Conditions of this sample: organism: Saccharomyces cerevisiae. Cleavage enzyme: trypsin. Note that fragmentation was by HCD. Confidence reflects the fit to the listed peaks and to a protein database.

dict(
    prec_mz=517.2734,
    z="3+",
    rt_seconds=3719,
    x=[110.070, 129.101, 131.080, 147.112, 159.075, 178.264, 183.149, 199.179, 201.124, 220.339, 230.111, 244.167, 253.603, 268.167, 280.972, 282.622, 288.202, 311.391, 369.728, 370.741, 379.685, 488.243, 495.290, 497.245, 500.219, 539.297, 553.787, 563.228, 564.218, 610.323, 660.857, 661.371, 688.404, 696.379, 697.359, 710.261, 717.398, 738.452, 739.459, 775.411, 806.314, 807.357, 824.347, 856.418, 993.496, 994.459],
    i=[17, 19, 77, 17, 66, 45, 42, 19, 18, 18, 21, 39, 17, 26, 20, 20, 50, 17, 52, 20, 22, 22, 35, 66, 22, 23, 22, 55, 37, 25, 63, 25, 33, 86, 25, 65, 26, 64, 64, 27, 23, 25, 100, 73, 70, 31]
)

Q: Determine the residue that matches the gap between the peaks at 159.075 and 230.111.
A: Gap: 71.036 | Match: alanine (A) | Residue mass: 71.037

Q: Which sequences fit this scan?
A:
1) SAATLIHSTELHNR [99%]

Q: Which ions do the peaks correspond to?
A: 696.38 [y12^2+], 131.08 [a2], 856.42 [y7], 993.50 [y8], 159.08 [b2], 497.25 [y8^2+], 660.86 [y11^2+], 610.32 [y10^2+], 539.30 [y4], 488.24 [y8-18^2+], 553.79 [y9^2+], 230.11 [b3], 110.07 [imm H]

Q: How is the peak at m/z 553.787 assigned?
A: The peak at m/z 553.787 is the ion y9^2+, which here means the last 9 residues (IHSTELHNR), charge 2+.

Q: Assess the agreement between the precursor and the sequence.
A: The m/z should be 517.2742 in theory, so the error is -1.6 ppm.

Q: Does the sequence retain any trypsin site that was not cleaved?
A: None.